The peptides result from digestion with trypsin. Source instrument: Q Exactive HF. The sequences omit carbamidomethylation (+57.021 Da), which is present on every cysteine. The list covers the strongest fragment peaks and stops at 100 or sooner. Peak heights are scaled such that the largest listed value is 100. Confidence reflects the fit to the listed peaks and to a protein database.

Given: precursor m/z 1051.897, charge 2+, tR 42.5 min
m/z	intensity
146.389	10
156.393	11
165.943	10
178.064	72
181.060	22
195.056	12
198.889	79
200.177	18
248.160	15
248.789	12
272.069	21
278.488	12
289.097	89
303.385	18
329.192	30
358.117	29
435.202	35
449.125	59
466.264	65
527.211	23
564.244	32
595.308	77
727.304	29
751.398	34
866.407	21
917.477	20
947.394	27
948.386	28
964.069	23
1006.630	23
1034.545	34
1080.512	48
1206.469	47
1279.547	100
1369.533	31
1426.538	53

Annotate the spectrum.
272.069	b2-NH3
289.097	b2
435.202	y3
449.125	b3
564.244	y4
727.304	y5
947.394	y7
1206.469	y10
1369.533	y11
1426.538	y12

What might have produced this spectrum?
CQCLDGYSGDGYYECQK - 0.99